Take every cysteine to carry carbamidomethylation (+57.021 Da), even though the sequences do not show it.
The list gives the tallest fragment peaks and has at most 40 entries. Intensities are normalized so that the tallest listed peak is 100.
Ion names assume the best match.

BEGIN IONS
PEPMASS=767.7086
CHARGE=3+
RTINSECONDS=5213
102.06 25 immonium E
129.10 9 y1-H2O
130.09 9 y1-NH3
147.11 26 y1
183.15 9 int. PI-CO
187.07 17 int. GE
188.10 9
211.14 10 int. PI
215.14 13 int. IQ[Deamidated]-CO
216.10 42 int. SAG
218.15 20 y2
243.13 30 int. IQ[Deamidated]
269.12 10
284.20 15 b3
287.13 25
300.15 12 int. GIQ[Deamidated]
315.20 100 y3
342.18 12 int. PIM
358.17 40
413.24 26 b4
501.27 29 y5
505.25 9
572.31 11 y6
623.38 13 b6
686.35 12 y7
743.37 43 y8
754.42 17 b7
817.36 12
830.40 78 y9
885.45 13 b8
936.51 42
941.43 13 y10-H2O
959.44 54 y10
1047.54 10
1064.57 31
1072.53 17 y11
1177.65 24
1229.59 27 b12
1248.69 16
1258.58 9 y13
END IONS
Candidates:
1. LGIQ[Deamidated]PIMMSAGELESGNAGEPAK, probability 0.99
Modifications: deamidation on Q4
Formula: C97H161N25O35S2
Error: +0.5 ppm
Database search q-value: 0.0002
Precursor neutral mass: 2300.104 Da

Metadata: The sample analysed here came from Marchantia polymorpha. Conditions of this sample: run type: fraction series; material: thallus with rhizoids; pooled conditions: Tak-1, Tak-2, Mpfer-1, Mpmri-1; extract: strong cation exchange fractionation; fraction: SCX fraction 5. Protease: trypsin. The instrument in this experiment was Q Exactive Plus; ions were fragmented by HCD.